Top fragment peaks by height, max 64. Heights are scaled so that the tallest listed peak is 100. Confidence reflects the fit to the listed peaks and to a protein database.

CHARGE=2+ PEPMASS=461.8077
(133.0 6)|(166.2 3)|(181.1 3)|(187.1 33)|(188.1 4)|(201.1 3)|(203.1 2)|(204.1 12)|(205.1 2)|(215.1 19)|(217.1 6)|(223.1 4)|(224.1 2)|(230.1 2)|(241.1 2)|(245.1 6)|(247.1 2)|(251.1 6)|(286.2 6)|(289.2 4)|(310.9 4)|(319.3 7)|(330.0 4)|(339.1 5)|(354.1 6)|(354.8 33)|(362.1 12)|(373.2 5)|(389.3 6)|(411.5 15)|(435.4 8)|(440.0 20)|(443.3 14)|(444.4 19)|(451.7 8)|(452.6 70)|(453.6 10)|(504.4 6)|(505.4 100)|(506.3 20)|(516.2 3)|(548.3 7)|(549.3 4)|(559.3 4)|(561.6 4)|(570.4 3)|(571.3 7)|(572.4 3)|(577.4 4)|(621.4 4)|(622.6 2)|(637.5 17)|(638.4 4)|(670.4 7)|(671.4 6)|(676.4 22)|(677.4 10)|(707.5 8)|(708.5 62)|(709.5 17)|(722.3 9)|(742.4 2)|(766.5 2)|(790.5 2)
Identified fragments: 181.1 (y1) | 187.1 (a2) | 215.1 (b2) | 286.2 (b3) | 354.8 (y6 2+) | 411.5 (y7 2+) | 452.6 (precursor-H2O 2+) | 505.4 (y4) | 506.3 (y4 iso1) | 637.5 (y5) | 638.4 (y5 iso1) | 708.5 (y6) | 709.5 (y6 iso1) | 742.4 (b7)
Suggested sequence: TLAK[Label:2H(4)]PNIR[Label:13C(6)]
Probability: 0.98
Runners-up: none
PTMs: a SILAC label on K4 and a heavy SILAC label on R8
Formula: C34[13C]6H69[2H]4N13O11
Theoretical neutral mass: 921.6005 Da
Residues the ladder does not order: P5-I7

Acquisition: The sample was sourced from Homo sapiens. SILAC (light/medium/heavy) GFP-Trap IP, SDS-PAGE, ten gel slices, in-gel trypsin digestion, nanoLC on LTQ Orbitrap Elite, CID in ion trap. Sample conditions: strain: Flp-In T-REx 293; material: cells; time: 3 h induction. The digesting enzyme was trypsin. Acquisition was done on LTQ Orbitrap Elite. Low-resolution MS/MS; allow 0.5 m/z on fragment masses.